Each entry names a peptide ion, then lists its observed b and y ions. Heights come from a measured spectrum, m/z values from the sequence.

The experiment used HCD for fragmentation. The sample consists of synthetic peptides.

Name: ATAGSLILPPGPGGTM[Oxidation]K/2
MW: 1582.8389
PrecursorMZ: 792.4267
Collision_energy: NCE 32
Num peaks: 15
173.092 3 b_2
301.151 2 b_4
388.183 3 b_5
429.213 3 y_9++
501.267 10 b_6
542.297 2 y_11++
606.292 5 y_6
614.351 8 b_7
663.313 10 y_7
727.435 2 b_8
760.366 12 y_8
857.419 100 y_9
970.503 19 y_10
1083.587 5 y_11
1196.671 1 y_12

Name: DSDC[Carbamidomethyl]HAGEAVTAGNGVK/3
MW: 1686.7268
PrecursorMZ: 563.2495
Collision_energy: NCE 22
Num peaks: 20
203.066 3 b_2
323.680 21 y_7++
373.214 5 y_8++
408.732 2 y_9++
436.646 8 b_8++
472.164 44 b_9++
474.267 26 y_5
521.698 25 b_10++
545.304 32 y_6
572.222 23 b_11++
607.741 5 b_12++
646.352 100 y_7
685.828 5 y_14++
743.341 13 y_15++
745.420 13 y_8
786.857 6 y_16++
816.457 3 y_9
872.284 11 b_8
943.321 51 b_9
1042.389 14 b_10

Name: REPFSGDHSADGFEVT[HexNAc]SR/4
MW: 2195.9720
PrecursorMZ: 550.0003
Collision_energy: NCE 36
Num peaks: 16
175.119 20 y_1
262.151 12 y_2
286.151 13 b_2
463.709 57 b_8++
507.225 37 b_9++
530.272 9 b_4
542.744 10 b_10++
566.278 3 y_3
600.257 32 b_11++
617.304 3 b_5
628.768 29 b_12++
674.326 7 b_6
702.302 3 b_13++
766.824 14 b_14++
789.353 100 b_7
926.411 9 b_8

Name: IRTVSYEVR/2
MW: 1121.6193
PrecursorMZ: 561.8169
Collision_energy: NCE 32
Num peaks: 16
175.119 30 y_1
270.192 9 b_2
274.187 100 y_2
371.240 2 b_3
403.230 1 y_3
425.227 2 b_7++
470.309 2 b_4
505.275 6 y_8++
557.341 4 b_5
566.293 4 y_4
653.325 12 y_5
720.404 10 b_6
752.394 9 y_6
849.446 79 b_7
853.441 36 y_7
948.515 11 b_8

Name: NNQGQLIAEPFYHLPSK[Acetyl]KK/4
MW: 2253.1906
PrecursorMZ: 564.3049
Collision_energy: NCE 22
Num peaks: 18
229.093 2 b_2
357.152 1 b_3
429.580 18 y_10+++
496.273 3 y_12+++
533.968 4 y_13+++
542.232 14 b_5
595.340 2 y_9++
629.398 5 y_5
633.356 1 y_16+++
643.866 78 y_10++
655.316 43 b_6
708.388 17 y_11++
742.482 2 y_6
743.906 100 y_12++
768.400 9 b_7
800.448 13 y_13++
839.437 4 b_8
856.990 2 y_14++

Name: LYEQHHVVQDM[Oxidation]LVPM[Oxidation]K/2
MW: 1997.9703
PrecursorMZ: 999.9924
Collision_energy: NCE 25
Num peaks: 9
391.201 100 y_3
671.315 10 b_5
804.896 5 b_13++
808.374 10 b_6
907.442 10 b_7
1006.510 10 b_8
1249.596 10 b_10
1328.670 5 y_11
1608.784 45 b_13

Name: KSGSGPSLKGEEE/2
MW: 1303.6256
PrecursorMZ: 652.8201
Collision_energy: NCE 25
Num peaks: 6
545.257 100 y_11++
579.293 100 b_12++
714.378 33 b_8
842.473 33 b_9
1089.506 33 y_11
1176.538 67 y_12

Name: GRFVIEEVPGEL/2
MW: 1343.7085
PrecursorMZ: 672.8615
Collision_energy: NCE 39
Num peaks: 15
132.102 13 y_1
214.130 4 b_2
261.145 3 y_2
318.166 6 y_3
361.198 3 b_3
415.219 41 y_4
416.222 5 b_7++
460.267 5 b_4
514.287 2 y_5
573.351 6 b_5
607.314 1 b_11++
702.393 24 b_6
831.436 100 b_7
930.504 17 b_8
1213.621 3 b_11